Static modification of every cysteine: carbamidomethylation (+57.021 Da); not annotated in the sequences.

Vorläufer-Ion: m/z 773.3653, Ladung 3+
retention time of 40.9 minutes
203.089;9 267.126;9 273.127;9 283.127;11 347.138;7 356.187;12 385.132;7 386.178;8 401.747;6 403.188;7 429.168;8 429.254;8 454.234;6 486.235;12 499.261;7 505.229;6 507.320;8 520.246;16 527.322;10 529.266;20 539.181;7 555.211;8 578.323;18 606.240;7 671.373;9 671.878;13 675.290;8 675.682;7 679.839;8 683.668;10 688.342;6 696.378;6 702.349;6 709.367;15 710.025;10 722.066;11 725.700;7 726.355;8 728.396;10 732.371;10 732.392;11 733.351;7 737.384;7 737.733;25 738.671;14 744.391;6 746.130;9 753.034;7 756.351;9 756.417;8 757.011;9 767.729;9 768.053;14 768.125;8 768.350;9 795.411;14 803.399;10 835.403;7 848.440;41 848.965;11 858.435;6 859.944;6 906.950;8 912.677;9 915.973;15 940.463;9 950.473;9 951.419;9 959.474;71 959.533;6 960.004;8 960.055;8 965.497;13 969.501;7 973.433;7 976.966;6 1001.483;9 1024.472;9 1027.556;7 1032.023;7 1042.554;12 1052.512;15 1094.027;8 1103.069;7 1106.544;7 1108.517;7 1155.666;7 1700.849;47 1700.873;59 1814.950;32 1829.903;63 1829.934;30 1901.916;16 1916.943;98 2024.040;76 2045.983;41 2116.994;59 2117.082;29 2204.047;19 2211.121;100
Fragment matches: 273.13 is b(3); 385.13 is b(4)-NH3; 529.27 is y(4); 578.32 is y(10)(2+); 671.37 is y(11)(2+); 671.88 is y(11)(2+) isotope; 728.40 is y(12)(2+); 744.39 is y(6); 858.44 is y(7); 906.95 is y(15)-NH3(2+); 950.47 is y(16)-NH3(2+); 1042.55 is y(9); 1094.03 is y(19)-NH3(2+); 1155.67 is y(10); 1700.85 is y(14); 1829.90 is y(15); 1916.94 is y(16); 2045.98 is y(17); 2116.99 is y(18); 2204.05 is y(19)
Leading candidate: NSAESENMNWILANSKPCPR
Est. probability: 99%
Mods: only the fixed ones
Chemical formula: C96H152N30O33S2
Theoretical neutral mass: 2317.0579 Da
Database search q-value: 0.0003
Residues whose order the peaks leave open: N7-M8, L12-A13, S15-K16, P17-R20

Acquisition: The sample material stems from Arabidopsis thaliana. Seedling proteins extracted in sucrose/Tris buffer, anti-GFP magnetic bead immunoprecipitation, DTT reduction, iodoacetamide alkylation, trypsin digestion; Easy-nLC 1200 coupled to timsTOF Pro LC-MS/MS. Peptides were generated by digestion with trypsin. Which instrument and fragmentation? timsTOF Pro and CID.